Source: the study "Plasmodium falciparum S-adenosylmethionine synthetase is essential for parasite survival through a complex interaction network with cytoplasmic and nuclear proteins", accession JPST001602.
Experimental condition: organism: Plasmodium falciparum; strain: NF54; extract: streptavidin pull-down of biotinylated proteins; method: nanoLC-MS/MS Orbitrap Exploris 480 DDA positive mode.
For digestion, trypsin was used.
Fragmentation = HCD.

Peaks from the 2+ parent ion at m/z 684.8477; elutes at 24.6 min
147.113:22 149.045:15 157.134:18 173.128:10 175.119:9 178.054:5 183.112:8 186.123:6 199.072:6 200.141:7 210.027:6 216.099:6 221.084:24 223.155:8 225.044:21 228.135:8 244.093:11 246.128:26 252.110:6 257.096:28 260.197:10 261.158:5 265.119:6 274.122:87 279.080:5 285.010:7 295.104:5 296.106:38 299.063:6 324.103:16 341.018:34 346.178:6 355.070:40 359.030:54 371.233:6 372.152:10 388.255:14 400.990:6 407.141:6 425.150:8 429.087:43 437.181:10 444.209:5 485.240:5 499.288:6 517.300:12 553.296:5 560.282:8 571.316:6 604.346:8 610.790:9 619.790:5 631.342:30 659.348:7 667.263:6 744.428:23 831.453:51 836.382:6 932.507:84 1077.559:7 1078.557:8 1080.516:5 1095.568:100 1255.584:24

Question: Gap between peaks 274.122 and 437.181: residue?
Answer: gap=163.059; residue=tyrosine (Y); residue mass=163.063

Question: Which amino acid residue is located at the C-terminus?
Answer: Lysine, i.e. K.

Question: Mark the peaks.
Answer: 147.11 -> y1, 260.20 -> y2, 388.26 -> y3, 517.30 -> y4, 631.34 -> y5, 744.43 -> y6, 831.45 -> y7, 932.51 -> y8, 1095.57 -> y9, 1255.58 -> y10, 274.12 -> b2, 437.18 -> b3, 371.23 -> y3-NH3, 499.29 -> y4-H2O, 1077.56 -> y9-H2O, 619.79 -> y10-NH3²⁺, 246.13 -> a2, 200.14 -> internal IN-CO, 216.10 -> internal NE-CO, 228.14 -> internal IN, 244.09 -> internal NE, 265.12 -> internal YT, 296.11 -> internal C(+57.02)Y-CO, 324.10 -> internal C(+57.02)Y, 372.15 -> internal NEQ, 407.14 -> internal C(+57.02)YT-H2O, 425.15 -> internal C(+57.02)YT, 444.21 -> internal SINE, 1078.56 -> y9-H2O M+1

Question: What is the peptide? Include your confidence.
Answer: IC(+57.02)YTSINEQIK (99%)

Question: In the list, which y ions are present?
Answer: y1, y2, y3, y4, y5, y6, y7, y8, y9 and y10.

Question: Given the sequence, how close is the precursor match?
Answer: The mass error is +3.9 ppm, as the calculated m/z is 684.8450.